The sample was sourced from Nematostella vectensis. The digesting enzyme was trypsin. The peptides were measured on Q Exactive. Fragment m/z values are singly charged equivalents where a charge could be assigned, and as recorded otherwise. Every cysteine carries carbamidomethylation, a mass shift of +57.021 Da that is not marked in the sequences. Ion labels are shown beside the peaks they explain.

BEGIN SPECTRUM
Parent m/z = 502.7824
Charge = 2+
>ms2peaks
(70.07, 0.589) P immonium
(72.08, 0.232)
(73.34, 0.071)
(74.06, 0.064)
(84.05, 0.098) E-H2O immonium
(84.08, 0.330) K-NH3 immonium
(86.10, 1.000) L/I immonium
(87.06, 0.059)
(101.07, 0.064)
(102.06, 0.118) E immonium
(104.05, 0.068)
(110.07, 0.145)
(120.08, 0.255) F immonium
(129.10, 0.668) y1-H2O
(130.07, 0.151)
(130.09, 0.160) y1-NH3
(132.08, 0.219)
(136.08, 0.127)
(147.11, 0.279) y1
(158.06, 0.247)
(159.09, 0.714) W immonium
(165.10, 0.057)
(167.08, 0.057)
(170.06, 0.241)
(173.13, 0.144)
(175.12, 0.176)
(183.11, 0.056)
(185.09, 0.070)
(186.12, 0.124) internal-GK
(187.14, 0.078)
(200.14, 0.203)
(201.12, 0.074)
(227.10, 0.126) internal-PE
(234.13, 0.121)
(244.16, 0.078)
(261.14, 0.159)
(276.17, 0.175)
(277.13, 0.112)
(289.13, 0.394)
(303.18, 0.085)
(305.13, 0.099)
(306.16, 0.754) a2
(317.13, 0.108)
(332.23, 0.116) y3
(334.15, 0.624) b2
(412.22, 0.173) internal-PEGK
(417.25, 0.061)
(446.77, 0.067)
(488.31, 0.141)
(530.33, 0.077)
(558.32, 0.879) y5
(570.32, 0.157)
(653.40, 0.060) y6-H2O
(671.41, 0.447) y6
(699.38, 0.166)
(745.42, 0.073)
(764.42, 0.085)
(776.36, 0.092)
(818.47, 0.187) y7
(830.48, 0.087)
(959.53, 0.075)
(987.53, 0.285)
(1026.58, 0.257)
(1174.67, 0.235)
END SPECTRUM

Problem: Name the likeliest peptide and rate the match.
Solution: WFIPEGKK [firm]

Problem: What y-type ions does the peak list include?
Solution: y1, y3, y5, y6 and y7.

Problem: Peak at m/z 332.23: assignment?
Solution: Ion: y3. m/z: 332.23. Corresponds to the last 3 residues (GKK), charge 1+.

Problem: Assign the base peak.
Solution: m/z 86.10 is due to L/I immonium, that is, the immonium ion of leucine or isoleucine.